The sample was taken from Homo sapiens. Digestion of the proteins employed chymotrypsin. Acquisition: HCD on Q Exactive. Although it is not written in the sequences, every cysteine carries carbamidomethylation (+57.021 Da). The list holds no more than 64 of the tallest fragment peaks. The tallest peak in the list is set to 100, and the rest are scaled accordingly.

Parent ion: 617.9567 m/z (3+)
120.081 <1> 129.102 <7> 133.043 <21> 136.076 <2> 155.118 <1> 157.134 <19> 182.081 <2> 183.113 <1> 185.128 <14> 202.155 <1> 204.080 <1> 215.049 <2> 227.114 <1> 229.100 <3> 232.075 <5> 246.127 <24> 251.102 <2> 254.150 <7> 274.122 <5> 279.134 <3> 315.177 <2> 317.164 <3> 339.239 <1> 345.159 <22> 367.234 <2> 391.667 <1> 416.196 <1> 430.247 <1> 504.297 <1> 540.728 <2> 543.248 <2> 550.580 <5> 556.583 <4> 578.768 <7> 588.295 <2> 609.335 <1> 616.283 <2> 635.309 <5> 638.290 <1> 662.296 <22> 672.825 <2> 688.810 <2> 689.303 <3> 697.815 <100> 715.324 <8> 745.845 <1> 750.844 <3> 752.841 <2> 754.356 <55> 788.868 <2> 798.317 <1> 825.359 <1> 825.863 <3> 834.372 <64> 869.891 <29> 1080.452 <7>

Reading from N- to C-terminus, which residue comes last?
Residue: tyrosine (Y).

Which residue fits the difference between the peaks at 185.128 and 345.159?
That is a gap of 160.031, so it matches cysteine (C) with carbamidomethylation (residue mass 160.031).

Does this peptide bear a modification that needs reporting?
The answer is no.

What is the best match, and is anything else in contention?
LACIASRPGQCGRADGY (prob. 99%)

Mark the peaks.
m/z 133.043: imm. C(cam)
m/z 136.076: imm. Y
m/z 157.134: a2
m/z 182.081: y1
m/z 185.128: b2
m/z 204.080: int AC-CO
m/z 232.075: int AC
m/z 246.127: int CI-CO
m/z 274.122: int CI
m/z 315.177: int ASR
m/z 317.164: a3
m/z 345.159: b3
m/z 416.196: int ACIA
m/z 540.728: y10++
m/z 556.583: y15+++
m/z 638.290: y6
m/z 662.296: y12++
m/z 688.810: y13-H2O++
m/z 689.303: y13-NH3++
m/z 697.815: y13++
m/z 745.845: y14-NH3++
m/z 754.356: y14++
m/z 798.317: y7
m/z 825.359: y15-H2O++
m/z 825.863: y15-NH3++
m/z 834.372: y15++
m/z 869.891: y16++
m/z 1080.452: y10